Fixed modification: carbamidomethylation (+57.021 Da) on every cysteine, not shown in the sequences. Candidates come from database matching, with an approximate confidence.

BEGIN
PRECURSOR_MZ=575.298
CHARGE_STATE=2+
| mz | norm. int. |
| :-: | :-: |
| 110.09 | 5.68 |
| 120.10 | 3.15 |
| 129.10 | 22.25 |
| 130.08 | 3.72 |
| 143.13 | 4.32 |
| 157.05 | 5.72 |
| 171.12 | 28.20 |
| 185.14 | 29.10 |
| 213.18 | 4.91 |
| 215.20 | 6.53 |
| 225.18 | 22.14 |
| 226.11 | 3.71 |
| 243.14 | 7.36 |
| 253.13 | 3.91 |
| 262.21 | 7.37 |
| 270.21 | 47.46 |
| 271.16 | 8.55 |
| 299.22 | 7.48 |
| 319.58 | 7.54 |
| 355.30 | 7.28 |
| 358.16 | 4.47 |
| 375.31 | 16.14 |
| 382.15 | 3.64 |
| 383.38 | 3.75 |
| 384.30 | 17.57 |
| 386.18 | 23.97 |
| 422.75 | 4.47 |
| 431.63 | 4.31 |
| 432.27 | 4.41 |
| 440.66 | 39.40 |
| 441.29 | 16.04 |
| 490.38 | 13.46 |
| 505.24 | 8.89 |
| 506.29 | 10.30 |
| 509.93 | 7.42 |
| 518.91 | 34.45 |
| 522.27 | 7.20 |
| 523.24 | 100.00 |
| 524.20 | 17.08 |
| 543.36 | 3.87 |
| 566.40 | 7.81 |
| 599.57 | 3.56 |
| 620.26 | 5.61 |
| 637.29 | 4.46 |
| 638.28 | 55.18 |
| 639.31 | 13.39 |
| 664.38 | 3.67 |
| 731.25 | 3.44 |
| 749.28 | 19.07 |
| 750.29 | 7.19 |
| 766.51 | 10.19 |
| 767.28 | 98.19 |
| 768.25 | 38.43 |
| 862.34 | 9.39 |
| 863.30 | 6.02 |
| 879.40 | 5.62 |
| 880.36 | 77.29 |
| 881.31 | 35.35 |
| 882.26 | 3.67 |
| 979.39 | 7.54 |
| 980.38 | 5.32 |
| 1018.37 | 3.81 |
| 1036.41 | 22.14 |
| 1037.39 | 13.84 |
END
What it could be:
- LGVIEDHSNR[Label:13C(6)15N(4)] (high, 99%)
Formula: C41[13C]6H78N12[15N]4O17; Calculated mass: 1148.5814 Da; Precursor neutral mass: 1148.581 Da
Ion assignments:
110.09	imm(H)
143.13	a2
171.12	b2
185.14	y1
270.21	b3
299.22	y2
355.30	a4
375.31	y6-H2O^2+
383.38	b4
384.30	y6^2+
386.18	y3
440.66	y7^2+
490.38	y8^2+
505.24	y4-H2O
506.29	y4-NH3
518.91	y9^2+
523.24	y4
524.20	y4 isotope
566.40	prec-H2O^2+
620.26	y5-H2O
638.28	y5
639.31	y5 isotope
749.28	y6-H2O
767.28	y6
768.25	y6 isotope
862.34	y7-H2O
880.36	y7
881.31	y7 isotope
979.39	y8
980.38	y8 isotope
1036.41	y9
1037.39	y9 isotope

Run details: The material is from Homo sapiens. Instrument of acquisition: Orbitrap Fusion. MS2 resolution: low (0.5 m/z tolerance).